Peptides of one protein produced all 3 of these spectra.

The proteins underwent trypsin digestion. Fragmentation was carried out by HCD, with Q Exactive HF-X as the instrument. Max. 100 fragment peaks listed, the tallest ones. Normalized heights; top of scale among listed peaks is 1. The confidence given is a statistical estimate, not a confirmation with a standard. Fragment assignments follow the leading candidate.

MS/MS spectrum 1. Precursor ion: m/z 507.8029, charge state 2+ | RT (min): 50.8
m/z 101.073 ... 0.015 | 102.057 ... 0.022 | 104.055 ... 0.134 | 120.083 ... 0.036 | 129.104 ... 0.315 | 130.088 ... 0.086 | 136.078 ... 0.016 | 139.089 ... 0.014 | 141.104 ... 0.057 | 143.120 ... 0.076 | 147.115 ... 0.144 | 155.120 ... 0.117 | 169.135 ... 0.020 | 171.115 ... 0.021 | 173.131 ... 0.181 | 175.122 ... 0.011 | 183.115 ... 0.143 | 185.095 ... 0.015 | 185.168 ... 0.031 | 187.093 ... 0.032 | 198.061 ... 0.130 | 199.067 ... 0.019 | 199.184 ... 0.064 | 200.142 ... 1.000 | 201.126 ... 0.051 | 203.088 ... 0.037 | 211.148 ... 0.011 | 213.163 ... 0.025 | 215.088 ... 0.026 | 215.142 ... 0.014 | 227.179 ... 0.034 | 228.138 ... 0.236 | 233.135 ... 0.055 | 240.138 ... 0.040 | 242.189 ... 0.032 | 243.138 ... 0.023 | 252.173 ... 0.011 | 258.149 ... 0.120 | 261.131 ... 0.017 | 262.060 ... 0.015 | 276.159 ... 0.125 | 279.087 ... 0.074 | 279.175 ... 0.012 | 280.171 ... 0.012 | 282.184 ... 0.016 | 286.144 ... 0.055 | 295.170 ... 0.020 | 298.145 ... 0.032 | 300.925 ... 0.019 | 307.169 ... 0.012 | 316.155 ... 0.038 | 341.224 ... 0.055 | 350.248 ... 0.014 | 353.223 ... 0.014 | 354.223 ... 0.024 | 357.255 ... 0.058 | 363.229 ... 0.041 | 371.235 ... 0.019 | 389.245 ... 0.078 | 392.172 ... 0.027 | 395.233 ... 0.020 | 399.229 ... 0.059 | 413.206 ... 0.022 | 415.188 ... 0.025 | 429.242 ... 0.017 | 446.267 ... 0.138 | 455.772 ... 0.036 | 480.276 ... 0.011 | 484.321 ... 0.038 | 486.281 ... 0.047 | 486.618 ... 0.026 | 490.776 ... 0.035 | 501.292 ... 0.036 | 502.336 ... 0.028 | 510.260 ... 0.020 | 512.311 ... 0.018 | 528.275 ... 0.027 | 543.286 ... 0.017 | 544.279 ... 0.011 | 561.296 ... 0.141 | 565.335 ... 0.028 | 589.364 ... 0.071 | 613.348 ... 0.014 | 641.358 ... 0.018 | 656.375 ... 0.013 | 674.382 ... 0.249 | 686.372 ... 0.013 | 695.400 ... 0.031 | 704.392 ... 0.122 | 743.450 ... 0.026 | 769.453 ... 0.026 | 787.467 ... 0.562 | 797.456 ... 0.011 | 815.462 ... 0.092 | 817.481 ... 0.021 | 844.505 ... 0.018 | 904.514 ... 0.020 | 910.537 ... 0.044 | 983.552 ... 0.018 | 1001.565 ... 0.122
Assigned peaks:
* 200.142 = a2
* 787.467 = y7
* 129.104 = y1-18
* 674.382 = y6
* 228.138 = b2
* 147.115 = y1
* 561.296 = y5
* 446.267 = y4
* 276.159 = y2
* 258.149 = y2-18
* 130.088 = y1-17
* 389.245 = y3
* 143.120 = internal-GL-28
* 199.184 = internal-IL-28
* 399.229 = internal-LLDG
* 286.144 = internal-LDG
* 341.224 = b3
* 227.179 = internal-IL
* 769.453 = y7-18
* 415.188 = internal-DGLE
* 243.138 = internal-LE
* 102.057 = immonium E
* 171.115 = internal-GL
* 371.235 = y3-18
* 543.286 = y5-18
* 429.242 = y4-17
* 215.142 = internal-LE-28
* 656.375 = y6-18
What it could be:
* NILLDGLEK - 0.99
Likely also present: MM(+15.99)IKPSIDSLLEK, charge 3, m/z 507.62; its peaks: b2 279.087, b3 392.172, y5 589.364, y6 704.392, y7 817.481, y8 904.514, y9 1001.565

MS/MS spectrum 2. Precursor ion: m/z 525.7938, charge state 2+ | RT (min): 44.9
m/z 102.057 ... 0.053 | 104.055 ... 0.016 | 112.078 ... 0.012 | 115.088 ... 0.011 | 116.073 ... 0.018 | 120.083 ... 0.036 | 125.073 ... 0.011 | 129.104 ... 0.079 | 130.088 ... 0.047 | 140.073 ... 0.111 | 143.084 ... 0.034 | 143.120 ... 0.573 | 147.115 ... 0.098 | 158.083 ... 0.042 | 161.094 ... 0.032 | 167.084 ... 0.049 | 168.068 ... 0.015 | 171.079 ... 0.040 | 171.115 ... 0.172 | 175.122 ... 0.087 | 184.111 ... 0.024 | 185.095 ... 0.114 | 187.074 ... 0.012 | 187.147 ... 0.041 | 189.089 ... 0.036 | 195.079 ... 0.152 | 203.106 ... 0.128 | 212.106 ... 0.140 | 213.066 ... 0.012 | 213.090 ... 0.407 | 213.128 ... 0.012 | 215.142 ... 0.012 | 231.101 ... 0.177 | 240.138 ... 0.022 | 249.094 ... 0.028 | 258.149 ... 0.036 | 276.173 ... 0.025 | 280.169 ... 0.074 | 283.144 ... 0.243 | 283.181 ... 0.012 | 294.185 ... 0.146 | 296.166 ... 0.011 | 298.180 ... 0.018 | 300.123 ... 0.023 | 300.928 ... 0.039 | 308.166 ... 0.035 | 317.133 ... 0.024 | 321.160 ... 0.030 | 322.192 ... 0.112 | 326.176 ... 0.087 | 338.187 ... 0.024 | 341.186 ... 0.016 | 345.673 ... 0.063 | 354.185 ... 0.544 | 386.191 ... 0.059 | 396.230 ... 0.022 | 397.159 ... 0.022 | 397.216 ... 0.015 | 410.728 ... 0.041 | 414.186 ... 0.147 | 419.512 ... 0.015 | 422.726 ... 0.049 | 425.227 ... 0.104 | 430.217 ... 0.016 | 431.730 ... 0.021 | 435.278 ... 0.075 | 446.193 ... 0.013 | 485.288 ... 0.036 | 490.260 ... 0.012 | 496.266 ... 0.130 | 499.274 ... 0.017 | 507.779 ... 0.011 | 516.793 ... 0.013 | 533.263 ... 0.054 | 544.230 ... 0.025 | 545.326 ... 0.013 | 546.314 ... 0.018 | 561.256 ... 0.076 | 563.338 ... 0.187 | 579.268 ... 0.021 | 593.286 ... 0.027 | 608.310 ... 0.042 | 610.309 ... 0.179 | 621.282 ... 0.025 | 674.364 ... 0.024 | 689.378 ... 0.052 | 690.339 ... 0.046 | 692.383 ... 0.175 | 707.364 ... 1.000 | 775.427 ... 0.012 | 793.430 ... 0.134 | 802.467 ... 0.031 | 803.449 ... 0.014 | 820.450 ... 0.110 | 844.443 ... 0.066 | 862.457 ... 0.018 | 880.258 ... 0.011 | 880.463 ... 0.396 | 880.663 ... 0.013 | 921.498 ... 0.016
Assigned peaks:
* 143.120 = a2
* 880.463 = y7
* 563.338 = y4
* 692.383 = y5
* 171.115 = b2
* 793.430 = y6
* 322.192 = y2
* 175.122 = y1
* 435.278 = y3
* 102.057 = immonium E
* 258.149 = b3
* 120.083 = immonium F
* 240.138 = b3-18
* 431.730 = y7-18(2+)
* 546.314 = y4-17
* 862.457 = y7-18
* 341.186 = b4-18
* 397.216 = y6(2+)
* 446.193 = internal-STEQ
* 545.326 = y4-18
* 775.427 = y6-18
What it could be:
* GLSTEQIFR - 0.90
Likely also present: ETLPNAMFK, charge 2, m/z 525.77; its peaks: y1 147.115, b2 231.101, y2 294.185, y3 425.227, y4 496.266, y5 610.309, y6 707.364, y7 820.450, y8 921.498

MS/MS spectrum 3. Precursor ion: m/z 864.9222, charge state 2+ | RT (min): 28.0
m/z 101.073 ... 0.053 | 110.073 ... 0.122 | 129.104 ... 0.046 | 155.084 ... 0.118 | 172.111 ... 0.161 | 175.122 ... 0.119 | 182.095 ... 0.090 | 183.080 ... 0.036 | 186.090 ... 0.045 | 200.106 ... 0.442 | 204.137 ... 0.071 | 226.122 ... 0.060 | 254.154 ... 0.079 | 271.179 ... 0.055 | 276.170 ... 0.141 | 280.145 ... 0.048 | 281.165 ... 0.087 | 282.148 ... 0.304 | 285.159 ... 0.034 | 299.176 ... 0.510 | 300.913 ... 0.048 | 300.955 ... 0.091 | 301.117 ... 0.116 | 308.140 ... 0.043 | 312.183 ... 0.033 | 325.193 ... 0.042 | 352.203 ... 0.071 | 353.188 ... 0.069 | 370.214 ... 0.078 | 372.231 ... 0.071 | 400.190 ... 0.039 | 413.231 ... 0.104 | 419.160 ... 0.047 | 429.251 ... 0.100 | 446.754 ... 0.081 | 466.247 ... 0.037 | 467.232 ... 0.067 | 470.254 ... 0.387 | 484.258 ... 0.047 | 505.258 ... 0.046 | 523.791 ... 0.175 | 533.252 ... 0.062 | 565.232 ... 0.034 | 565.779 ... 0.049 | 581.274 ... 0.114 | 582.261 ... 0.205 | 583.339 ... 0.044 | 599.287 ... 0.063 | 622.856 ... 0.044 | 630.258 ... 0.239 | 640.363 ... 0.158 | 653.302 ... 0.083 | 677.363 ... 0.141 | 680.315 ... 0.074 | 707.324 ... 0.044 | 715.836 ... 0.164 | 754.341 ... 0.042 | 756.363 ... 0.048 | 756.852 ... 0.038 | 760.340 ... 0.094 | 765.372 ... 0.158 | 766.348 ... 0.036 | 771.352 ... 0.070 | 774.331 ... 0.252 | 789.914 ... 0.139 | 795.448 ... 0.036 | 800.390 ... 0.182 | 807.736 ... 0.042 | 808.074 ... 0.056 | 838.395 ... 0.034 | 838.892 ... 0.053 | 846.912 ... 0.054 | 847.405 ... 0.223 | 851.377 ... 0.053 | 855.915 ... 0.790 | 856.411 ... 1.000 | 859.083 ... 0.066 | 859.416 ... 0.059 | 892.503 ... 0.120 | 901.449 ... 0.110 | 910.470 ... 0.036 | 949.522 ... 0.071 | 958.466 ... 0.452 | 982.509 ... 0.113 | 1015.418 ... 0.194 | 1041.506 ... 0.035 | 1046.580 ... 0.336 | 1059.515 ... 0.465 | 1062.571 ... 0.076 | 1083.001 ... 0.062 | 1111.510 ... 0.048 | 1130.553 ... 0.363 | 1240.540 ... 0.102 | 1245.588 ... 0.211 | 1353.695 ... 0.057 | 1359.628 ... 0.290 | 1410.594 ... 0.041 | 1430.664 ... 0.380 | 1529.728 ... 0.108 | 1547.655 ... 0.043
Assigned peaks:
* 856.411 = precursor-17(2+)
* 855.915 = precursor-18(2+)
* 299.176 = b3
* 1059.515 = y10
* 958.466 = y9
* 200.106 = b2
* 470.254 = y4
* 1430.664 = y14
* 1130.553 = y11
* 282.148 = b3-17
* 1359.628 = y13
* 1245.588 = y12
* 582.261 = b6-17
* 800.390 = y7
* 715.836 = y14(2+)
* 172.111 = a2
* 765.372 = y15(2+)
* 640.363 = y6
* 276.170 = y2
* 110.073 = immonium H
* 175.122 = y1
* 301.117 = internal-AND
* 581.274 = b6-18
* 901.449 = y8
* 1529.728 = y15
* 413.231 = y3
* 182.095 = b2-18
* 281.165 = b3-18
* 653.302 = b7-17
* 370.214 = b4
* 680.315 = y13(2+)
* 352.203 = b4-18
* 353.188 = b4-17
* 467.232 = b5-17
* 599.287 = b6
* 271.179 = a3
* 101.073 = a1
* 565.779 = y11(2+)
* 756.363 = y15-18(2+)
* 484.258 = b5
* 186.090 = internal-AN
* 707.324 = y14-17(2+)
* 583.339 = y5
* 754.341 = b8-17
* 400.190 = internal-VAND
* 756.852 = y15-17(2+)
* 466.247 = b5-18
* 183.080 = b2-17
* 1041.506 = y10-18
* 285.159 = internal-VAN
What it could be:
* QAVANDATGTC(+57.02)GIGHTR - 0.99

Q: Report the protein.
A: Glutamine--fructose-6-phosphate aminotransferase [isomerizing] (glmS, A0A2X0QFP9, Brochothrix thermosphacta).

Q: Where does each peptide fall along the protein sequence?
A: NILLDGLEK (15-23), QAVANDATGTCGIGHTR (57-73), GLSTEQIFR (139-147).

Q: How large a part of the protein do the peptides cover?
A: Sequence coverage is 6% (35 of 602 residues).